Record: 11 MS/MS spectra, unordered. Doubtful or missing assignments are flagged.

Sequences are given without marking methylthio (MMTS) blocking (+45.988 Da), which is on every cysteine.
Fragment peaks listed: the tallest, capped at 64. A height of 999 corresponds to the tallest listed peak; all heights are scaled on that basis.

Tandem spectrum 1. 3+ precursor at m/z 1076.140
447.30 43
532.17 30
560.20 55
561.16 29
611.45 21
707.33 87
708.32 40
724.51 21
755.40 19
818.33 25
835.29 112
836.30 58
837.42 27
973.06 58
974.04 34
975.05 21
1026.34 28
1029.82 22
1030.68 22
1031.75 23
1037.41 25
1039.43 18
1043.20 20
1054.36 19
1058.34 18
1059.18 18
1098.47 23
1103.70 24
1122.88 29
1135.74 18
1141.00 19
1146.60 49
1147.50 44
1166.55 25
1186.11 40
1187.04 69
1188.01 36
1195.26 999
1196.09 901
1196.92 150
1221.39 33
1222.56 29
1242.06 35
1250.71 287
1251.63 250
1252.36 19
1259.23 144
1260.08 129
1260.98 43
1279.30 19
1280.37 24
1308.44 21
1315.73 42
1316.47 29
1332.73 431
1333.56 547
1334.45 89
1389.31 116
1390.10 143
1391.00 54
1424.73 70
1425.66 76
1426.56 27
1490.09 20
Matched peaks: none made
Proposed peptide: none found

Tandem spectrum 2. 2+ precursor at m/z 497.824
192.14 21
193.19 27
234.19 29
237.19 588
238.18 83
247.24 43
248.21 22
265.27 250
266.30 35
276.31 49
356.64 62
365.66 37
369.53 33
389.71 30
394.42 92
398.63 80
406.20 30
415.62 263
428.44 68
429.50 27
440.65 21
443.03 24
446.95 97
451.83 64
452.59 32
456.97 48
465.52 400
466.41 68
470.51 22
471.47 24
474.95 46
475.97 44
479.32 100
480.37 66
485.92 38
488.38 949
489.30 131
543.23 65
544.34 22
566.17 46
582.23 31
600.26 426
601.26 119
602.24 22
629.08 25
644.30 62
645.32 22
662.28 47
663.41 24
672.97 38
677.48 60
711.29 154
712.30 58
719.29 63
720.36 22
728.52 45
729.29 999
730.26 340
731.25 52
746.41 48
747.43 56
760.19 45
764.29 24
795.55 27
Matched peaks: none made
Proposed peptide: none found

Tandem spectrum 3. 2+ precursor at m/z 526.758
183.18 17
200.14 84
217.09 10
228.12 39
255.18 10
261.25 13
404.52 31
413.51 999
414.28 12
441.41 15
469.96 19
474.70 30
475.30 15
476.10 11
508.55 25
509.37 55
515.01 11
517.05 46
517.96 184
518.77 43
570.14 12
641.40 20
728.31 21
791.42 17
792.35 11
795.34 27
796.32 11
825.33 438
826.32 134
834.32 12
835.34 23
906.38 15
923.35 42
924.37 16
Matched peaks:
| m/z | ion |
|---|---|
| 641.40 | y5 |
| 728.31 | y6 +S |
| 825.33 | y7 +P |
| 413.51 | y7²⁺ |
| 228.12 | b2 +NL |
| 200.14 | a2 |
| 517.96 | prec-H2O²⁺ |
| 826.32 | y7 M+1 |
Proposed peptide: NLPSAEHER (confidence 0.95)
Chemical formula: C43H69N15O16

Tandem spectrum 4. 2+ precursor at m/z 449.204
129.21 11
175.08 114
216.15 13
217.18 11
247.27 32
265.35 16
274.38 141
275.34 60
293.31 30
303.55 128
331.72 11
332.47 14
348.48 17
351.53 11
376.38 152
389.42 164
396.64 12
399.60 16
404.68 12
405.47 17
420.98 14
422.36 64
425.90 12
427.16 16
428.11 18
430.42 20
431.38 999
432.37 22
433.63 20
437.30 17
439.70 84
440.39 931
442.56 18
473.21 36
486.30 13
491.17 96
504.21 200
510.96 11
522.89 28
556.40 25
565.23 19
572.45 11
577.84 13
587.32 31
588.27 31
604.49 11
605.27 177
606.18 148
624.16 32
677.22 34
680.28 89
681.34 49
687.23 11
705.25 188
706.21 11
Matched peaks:
| m/z | ion |
|---|---|
| 175.08 | y1 +R |
| 504.21 | y4 +DDV |
| 605.27 | y5 +T |
| 624.16 | b5 |
| 587.32 | y5-H2O |
| 588.27 | y5-NH3 |
| 491.17 | b4-H2O |
| 705.25 | b6-H2O |
| 440.39 | prec-H2O²⁺ |
| 706.21 | b6-H2O M+1 |
Proposed peptide: EYTDDVR (confidence 0.85)
Chemical formula: C37H56N10O16

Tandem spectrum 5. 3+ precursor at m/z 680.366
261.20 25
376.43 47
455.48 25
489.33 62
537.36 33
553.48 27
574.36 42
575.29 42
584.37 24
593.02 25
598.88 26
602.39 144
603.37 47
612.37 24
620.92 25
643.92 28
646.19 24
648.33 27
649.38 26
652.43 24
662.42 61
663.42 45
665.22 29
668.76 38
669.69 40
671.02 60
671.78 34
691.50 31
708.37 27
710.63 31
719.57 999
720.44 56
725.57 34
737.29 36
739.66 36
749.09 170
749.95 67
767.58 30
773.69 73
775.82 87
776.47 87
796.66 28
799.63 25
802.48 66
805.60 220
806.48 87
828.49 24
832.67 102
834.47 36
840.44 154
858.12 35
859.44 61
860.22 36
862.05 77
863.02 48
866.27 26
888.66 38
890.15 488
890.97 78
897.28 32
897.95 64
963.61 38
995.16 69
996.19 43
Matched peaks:
| m/z | ion |
|---|---|
| 708.37 | y6 |
| 719.57 | y13²⁺ |
| 775.82 | y14²⁺ +I |
| 832.67 | y15²⁺ +L |
| 890.15 | y16²⁺ +D |
| 261.20 | b2 +LF |
| 489.33 | b4 +DL |
| 602.39 | b5 +I |
| 603.37 | b5 M+1 |
Proposed peptide: LFDLIPGLESVFPANNHR (confidence 0.90)
Chemical formula: C94H143N25O26

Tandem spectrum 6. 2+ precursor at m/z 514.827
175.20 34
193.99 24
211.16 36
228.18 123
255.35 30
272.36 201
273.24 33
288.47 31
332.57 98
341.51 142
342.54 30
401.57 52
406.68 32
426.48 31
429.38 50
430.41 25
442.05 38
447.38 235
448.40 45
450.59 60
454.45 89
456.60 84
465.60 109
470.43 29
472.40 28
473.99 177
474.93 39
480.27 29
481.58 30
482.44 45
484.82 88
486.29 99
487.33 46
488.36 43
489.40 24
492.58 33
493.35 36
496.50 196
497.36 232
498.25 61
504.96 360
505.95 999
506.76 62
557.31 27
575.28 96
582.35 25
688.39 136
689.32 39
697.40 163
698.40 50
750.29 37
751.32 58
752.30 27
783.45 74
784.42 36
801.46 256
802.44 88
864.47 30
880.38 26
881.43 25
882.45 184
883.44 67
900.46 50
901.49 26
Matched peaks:
| m/z | ion |
|---|---|
| 688.39 | y6 |
| 801.46 | y7 +I |
| 465.60 | y8²⁺ +Q |
| 228.18 | b2 +VQ |
| 882.45 | b8 |
| 783.45 | y7-H2O |
| 211.16 | b2-NH3 |
| 864.47 | b8-H2O |
| 505.95 | prec-H2O²⁺ |
| 689.32 | y6 M+1 |
| 802.44 | y7 M+1 |
| 883.44 | b8 M+1 |
Proposed peptide: VQIDAKVKK (confidence 0.55)

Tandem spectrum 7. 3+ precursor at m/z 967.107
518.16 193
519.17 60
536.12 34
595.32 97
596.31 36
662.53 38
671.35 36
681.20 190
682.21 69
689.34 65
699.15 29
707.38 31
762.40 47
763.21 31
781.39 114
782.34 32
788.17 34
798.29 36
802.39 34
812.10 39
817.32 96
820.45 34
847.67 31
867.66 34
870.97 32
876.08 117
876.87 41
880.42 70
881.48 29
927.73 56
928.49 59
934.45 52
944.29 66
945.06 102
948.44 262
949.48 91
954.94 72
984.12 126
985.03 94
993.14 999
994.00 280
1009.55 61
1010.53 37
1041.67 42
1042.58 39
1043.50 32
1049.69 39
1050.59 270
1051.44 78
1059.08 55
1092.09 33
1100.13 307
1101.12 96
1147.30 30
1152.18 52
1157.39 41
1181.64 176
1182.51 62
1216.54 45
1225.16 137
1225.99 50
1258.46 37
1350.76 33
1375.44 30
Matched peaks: none made
Proposed peptide: none found

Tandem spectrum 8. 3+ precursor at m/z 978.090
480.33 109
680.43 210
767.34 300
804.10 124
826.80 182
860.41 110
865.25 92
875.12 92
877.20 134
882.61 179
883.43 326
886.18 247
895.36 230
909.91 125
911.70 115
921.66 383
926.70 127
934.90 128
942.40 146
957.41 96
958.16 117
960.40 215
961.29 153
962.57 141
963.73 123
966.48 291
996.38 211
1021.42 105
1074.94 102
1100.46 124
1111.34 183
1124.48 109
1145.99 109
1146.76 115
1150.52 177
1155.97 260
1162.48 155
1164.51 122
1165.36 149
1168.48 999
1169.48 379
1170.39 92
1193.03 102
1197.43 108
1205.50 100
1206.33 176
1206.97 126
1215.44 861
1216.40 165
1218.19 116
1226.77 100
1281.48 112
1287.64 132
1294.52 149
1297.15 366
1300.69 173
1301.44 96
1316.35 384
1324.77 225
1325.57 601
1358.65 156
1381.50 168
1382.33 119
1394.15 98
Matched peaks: none made
Proposed peptide: unassigned

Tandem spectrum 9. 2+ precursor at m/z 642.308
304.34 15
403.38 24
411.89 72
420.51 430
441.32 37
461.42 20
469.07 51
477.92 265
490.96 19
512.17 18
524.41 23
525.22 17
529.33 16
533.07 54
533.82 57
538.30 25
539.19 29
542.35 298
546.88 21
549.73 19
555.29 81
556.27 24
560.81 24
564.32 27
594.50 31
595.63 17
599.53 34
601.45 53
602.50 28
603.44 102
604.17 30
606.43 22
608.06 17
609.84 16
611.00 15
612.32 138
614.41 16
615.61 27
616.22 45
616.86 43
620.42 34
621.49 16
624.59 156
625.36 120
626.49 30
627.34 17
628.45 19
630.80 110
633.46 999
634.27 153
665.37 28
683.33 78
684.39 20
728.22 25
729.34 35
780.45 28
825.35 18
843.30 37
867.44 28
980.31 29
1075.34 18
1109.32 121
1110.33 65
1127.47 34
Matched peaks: none made
Proposed peptide: unassigned

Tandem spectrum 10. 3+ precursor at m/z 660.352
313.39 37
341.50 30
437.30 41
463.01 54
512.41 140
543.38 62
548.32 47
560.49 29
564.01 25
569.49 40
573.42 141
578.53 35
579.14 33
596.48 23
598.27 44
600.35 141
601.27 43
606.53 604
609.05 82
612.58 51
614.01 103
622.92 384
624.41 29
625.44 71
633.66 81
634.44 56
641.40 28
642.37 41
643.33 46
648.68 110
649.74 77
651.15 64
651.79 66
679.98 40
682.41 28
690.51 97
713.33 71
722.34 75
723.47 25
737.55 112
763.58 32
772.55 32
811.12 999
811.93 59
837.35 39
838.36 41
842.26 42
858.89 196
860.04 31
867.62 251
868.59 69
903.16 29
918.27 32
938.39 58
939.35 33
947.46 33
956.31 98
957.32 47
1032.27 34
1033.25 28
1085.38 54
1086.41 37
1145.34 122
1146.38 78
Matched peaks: none made
Proposed peptide: unassigned

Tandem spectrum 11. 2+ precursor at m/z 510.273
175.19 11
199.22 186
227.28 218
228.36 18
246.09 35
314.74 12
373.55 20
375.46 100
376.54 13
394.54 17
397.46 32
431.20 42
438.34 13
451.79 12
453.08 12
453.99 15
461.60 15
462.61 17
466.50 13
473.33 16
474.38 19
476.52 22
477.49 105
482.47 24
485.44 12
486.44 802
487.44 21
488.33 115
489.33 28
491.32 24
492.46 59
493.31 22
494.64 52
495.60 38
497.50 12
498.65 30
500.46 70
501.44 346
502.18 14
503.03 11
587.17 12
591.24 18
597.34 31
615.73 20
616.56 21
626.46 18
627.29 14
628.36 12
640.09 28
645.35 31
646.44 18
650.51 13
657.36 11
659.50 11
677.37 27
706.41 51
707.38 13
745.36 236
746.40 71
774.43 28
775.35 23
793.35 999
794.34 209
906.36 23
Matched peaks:
| m/z | ion |
|---|---|
| 375.46 | y3 or b3 |
| 501.44 | prec-H2O²⁺ |
Proposed peptide: DMKNRTVR (confidence 0.75); else GVRGMRGMR (confidence 0.10)

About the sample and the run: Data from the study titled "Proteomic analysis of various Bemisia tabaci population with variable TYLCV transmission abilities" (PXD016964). The material is from Bemisia tabaci. Proteolytic enzyme: trypsin. What were the spectra measured on? LTQ Orbitrap Velos. Low-resolution MS/MS; allow 0.5 m/z on fragment masses.